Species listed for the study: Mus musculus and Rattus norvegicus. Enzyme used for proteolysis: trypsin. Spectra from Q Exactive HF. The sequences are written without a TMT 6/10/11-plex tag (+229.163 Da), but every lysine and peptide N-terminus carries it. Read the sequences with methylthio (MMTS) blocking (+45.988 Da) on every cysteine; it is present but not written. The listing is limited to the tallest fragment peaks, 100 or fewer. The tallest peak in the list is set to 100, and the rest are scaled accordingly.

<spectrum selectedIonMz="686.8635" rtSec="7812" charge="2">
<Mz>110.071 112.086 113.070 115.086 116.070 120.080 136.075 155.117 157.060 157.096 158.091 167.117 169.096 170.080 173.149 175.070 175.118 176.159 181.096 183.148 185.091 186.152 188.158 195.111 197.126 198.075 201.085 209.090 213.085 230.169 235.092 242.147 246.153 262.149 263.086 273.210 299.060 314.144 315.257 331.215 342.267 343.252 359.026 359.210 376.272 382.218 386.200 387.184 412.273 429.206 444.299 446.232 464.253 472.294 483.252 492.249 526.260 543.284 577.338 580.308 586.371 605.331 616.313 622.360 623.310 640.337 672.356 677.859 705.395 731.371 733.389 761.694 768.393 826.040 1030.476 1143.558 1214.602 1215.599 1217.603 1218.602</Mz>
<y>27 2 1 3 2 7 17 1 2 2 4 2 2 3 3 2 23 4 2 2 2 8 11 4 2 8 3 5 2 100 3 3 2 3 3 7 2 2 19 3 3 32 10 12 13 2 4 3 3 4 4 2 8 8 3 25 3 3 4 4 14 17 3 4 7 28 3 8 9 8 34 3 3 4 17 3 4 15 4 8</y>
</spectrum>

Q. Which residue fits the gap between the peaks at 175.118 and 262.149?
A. Observed 87.031, residue mass 87.032, matched to serine (S).

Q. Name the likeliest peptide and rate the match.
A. ICLQPPPSSR
Probability correct: 0.99

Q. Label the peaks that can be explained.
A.
112.09 immonium R-NH3
158.09 y1-NH3
175.12 y1
230.17 cleaved tag
262.15 y2
315.26 a1
343.25 b1
429.21 y4-NH3
446.23 y4
464.25 a2
492.25 b2
526.26 y5-NH3
543.28 y5
577.34 a3
605.33 b3
623.31 y6-NH3
640.34 y6
677.86 precursor-H2O²⁺
705.40 a4
733.39 b4
768.39 y7
1030.48 y9

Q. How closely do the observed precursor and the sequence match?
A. We calculate m/z 686.8676, so the error is -5.9 ppm.

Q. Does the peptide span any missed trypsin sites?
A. No.